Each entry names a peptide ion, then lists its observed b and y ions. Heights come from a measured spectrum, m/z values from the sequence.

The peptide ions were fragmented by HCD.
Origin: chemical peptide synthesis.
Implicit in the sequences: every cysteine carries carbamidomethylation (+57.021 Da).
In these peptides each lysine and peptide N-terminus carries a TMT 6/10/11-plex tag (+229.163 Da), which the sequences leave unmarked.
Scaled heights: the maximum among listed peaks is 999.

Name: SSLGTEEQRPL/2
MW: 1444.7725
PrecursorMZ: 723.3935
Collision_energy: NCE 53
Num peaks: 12
229.155 999 y2
317.202 639 b1
385.256 80 y3
404.234 819 b2
513.314 190 y4
517.318 350 b3
574.340 589 b4
642.357 60 y5
675.387 310 b5
804.430 180 b6
929.469 40 y8
933.473 50 b7

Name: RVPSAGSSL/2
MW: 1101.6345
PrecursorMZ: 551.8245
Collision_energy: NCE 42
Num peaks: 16
132.102 539 y1
219.134 999 y2
306.166 40 y3
335.216 210 b4^2+
370.734 130 b5^2+
386.271 579 b1
399.245 490 b6^2+
442.761 559 b7^2+
486.277 370 b8^2+
618.309 140 y7
669.424 110 b4
717.378 30 y8
740.462 150 b5
797.483 190 b6
884.515 120 b7
971.547 40 b8

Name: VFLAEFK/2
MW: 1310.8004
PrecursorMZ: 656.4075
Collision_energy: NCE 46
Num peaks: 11
329.239 999 b1
376.276 320 y1
476.307 719 b2
523.344 300 y2
589.391 330 b3
652.387 110 y3
660.428 190 b4
723.424 130 y4
789.471 100 b5
836.508 50 y5
983.576 40 y6

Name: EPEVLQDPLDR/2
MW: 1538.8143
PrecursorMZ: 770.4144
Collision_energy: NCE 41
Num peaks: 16
175.119 300 y1
290.146 30 y2
359.213 260 b1
456.266 20 b2
500.283 999 y4
585.308 190 b3
615.310 10 y5
684.377 170 b4
743.368 10 y6
797.461 80 b5
856.452 20 y7
925.519 40 b6
955.521 30 y8
1040.546 150 b7
1084.563 10 y9
1181.616 160 y10

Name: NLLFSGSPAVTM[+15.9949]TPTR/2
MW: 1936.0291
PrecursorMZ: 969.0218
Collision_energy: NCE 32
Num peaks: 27
175.119 170 y1
344.213 679 b1
373.219 260 y3
457.297 909 b2
474.267 80 y4
570.381 999 b3
621.302 20 y5
717.450 450 b4
722.350 60 y6
804.482 230 b5
821.419 20 y7
861.503 140 b6
892.456 20 y8
948.535 370 b7
989.508 160 y9
1076.541 40 y10
1116.625 110 b9
1133.562 100 y11
1215.693 130 b10
1220.594 170 y12
1316.741 50 b11
1367.662 190 y13
1463.777 20 b12
1480.746 100 y14
1564.824 20 b13
1593.830 30 y15
1762.925 20 b15

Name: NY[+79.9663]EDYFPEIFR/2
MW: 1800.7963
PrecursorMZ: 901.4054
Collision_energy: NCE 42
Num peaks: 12
175.119 929 y1
322.187 250 y2
344.213 509 b1
435.271 360 y3
661.367 519 y5
716.285 200 b3
808.435 200 y6
831.312 999 b4
971.499 719 y7
994.376 420 b5
1086.526 140 y8
1141.444 220 b6

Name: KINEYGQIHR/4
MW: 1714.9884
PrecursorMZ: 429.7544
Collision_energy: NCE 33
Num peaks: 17
156.593 40 y2^2+
175.119 180 y1
213.135 30 y3^2+
294.218 70 b1^2+
305.675 30 y5^2+
312.178 270 y2
350.760 140 b2^2+
387.206 10 y6^2+
407.781 529 b3^2+
425.262 270 y3
472.302 999 b4^2+
553.320 90 y4
553.834 150 b5^2+
582.345 250 b6^2+
610.342 210 y5
646.374 130 b7^2+
773.405 20 y6

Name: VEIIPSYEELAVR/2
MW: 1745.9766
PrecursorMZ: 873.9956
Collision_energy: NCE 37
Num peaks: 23
175.119 529 y1
274.187 40 y2
329.239 430 b1
345.224 50 y3
458.281 999 b2
532.275 10 y9^2+
571.365 879 b3
587.351 200 y5
684.449 859 b4
716.394 30 y6
781.502 10 b5
868.534 70 b6
879.457 30 y7
966.489 40 y8
1031.597 30 b7
1063.542 609 y9
1160.640 40 b8
1176.626 160 y10
1289.683 180 b9
1402.767 10 b10
1418.753 110 y12
1473.804 10 b11
1572.872 10 b12

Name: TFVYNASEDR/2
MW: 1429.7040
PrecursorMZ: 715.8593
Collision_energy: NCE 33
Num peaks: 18
175.119 999 y1
290.146 579 y2
331.218 380 b1
419.188 20 y3
478.286 300 b2
506.221 50 y4
577.258 80 y5
577.355 450 b3
691.301 100 y6
740.418 240 b4
854.364 100 y7
854.461 110 b5
925.498 140 b6
953.432 130 y8
1012.530 70 b7
1100.501 230 y9
1141.573 120 b8
1256.600 240 b9

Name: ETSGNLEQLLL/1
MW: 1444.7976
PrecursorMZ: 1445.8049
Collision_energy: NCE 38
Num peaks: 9
359.213 410 b1
460.260 260 b2
547.292 210 b3
604.314 250 b4
718.357 999 b5
831.441 460 b6
960.484 669 b7
1088.542 579 b8
1201.626 100 b9

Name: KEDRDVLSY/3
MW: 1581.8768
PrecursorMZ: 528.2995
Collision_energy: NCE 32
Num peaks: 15
182.081 999 y1
269.113 859 y2
294.218 105 b1^2+
358.739 280 b2^2+
382.197 18 y3
416.252 701 b3^2+
494.303 70 b4^2+
551.816 561 b5^2+
601.351 368 b6^2+
657.893 578 b7^2+
701.409 351 b8^2+
752.394 245 y6
831.498 35 b3
867.421 123 y7
996.463 53 y8

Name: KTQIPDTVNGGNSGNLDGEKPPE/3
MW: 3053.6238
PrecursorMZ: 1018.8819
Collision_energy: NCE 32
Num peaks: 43
245.113 160 y2
294.218 10 b1^2+
342.166 999 y3
344.742 20 b2^2+
408.771 240 b3^2+
465.313 430 b4^2+
513.839 20 b5^2+
571.353 629 b6^2+
587.428 80 b1
621.877 370 b7^2+
671.411 320 b8^2+
688.476 30 b2
699.424 280 y4
728.432 250 b9^2+
756.943 130 b10^2+
785.454 140 b11^2+
816.534 170 b3
828.466 80 y5
842.475 220 b12^2+
857.416 20 y15^2+
885.488 400 y6
885.991 150 b13^2+
914.502 90 b14^2+
929.618 470 b4
971.523 190 b15^2+
1000.515 300 y7
1028.065 80 b16^2+
1063.514 40 y19^2+
1085.579 150 b17^2+
1113.599 120 y8
1114.090 20 b18^2+
1141.698 100 b6
1178.611 60 b19^2+
1227.642 50 y9
1242.746 60 b7
1284.663 90 y10
1341.814 80 b8
1357.240 150 b20^2+
1371.695 60 y11
1455.857 50 b9
1485.738 10 y12
1542.760 20 y13
1599.781 20 y14